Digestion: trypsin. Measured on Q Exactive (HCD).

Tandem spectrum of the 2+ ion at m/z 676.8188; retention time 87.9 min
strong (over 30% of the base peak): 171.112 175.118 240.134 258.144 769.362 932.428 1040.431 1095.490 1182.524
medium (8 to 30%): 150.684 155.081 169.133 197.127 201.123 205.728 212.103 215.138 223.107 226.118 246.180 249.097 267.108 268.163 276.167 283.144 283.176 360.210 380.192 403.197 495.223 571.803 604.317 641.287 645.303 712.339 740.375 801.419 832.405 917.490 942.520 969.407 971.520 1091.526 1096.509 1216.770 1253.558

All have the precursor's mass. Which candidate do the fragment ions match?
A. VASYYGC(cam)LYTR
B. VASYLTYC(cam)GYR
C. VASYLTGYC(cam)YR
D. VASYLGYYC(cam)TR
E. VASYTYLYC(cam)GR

VASYYGC(cam)LYTR, choice A. Count the b and y ions that match: 11 for A, 7 for B, 7 for C, 8 for D and 7 for E.

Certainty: 99%
Assigned peaks: y1 +R at 175.118, y2 +T at 276.167, y5 +C(cam)LY at 712.339, y6 +G at 769.362, y7 +Y at 932.428, y8 +Y at 1095.490, y9 +S at 1182.524, y10 +A at 1253.558, b2 +VA at 171.112, b3 +S at 258.144, b6 +YYG at 641.287, b3-H2O at 240.134, b4-H2O at 403.197